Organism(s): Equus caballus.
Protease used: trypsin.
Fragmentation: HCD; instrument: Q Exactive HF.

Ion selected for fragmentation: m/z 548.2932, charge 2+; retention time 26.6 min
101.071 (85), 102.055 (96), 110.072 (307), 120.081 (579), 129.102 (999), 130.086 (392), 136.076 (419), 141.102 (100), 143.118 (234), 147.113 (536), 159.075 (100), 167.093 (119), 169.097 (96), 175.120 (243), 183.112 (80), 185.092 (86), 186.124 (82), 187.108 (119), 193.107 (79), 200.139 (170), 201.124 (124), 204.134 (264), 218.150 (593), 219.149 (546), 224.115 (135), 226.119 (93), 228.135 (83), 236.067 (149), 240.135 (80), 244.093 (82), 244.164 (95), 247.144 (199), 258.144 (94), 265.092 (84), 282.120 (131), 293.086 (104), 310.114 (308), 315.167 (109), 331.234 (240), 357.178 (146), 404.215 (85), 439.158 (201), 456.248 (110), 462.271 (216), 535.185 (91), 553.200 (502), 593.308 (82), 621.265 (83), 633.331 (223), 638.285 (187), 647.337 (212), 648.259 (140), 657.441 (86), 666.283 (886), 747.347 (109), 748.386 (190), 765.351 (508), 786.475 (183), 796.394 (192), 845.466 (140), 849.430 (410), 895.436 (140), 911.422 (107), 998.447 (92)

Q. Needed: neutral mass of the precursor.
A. By the relation M = (m/z − 1.00728) × 2, M is 1094.572 Da.

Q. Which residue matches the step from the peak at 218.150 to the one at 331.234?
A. The interval measures 113.084 and matches leucine or isoleucine (L/I), residue mass 113.084.

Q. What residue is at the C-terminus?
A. Residue: lysine (K).

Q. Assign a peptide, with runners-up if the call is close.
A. [Carbamidomethyl]-DHENIVIAK
Estimated probability: 85%
Could also be: something unlisted - 15%

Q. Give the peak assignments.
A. [(129.102, "y1-H2O"), (666.283, "b5"), (218.150, "y2"), (147.113, "y1"), (765.351, "b6"), (553.200, "b4"), (130.086, "y1-NH3"), (310.114, "b2"), (110.072, "immonium H"), (331.234, "y3"), (462.271, "y8 2+"), (439.158, "b3"), (786.475, "y7"), (200.139, "y2-H2O"), (357.178, "internal-ENI"), (282.120, "a2"), (201.124, "y2-NH3"), (456.248, "internal-ENIV"), (747.347, "b6-H2O"), (102.055, "immonium E"), (535.185, "b4-H2O")]

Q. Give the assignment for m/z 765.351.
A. mz=765.351; ion=b6; description=the first 6 residues (DHENIV), charge 1+

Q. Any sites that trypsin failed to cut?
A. Zero.

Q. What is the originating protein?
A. Protein disulfide-isomerase (P4HB, A0A9L0RNA6), residues 450 to 458.

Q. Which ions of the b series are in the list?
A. b2, b3, b4, b5 and b6.